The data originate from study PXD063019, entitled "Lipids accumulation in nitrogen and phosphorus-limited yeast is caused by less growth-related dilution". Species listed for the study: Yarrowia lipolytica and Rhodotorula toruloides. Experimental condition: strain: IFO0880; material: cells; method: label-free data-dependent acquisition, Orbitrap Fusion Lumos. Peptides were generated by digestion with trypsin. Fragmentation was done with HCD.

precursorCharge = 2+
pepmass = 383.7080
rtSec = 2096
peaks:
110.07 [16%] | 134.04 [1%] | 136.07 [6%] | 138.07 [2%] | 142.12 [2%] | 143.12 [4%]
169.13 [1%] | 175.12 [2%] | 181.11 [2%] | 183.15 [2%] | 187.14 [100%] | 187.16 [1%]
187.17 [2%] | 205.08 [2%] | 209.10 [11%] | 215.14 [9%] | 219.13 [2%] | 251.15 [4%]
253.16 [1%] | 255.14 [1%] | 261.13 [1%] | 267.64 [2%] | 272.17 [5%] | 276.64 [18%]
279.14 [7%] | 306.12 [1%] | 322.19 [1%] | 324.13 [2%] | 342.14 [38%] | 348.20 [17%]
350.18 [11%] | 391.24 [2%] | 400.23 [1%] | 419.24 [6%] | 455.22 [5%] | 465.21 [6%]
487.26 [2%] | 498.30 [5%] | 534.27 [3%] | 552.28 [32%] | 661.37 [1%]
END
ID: TLPIHAD, probability 0.98
Molecular formula: C34H55N9O11
Calculated mass: 765.4021 Da
Matched intensity: 79%
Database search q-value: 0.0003
Precursor neutral mass: 765.401 Da
Specificity: one end was not made by the enzyme
Explained peaks: imm(H) (110.07), y1 (134.04), int HA-28 (181.11), a2 (187.14), y2 (205.08), int HA (209.10), b2 (215.14), int IH (251.15), y5-18(2+) (267.64), y5(2+) (276.64), int IHA (322.19), y3-18 (324.13), y3 (342.14), int PIH (348.20), int PIHA (419.24), y4 (455.22), y5-18 (534.27), y5 (552.28)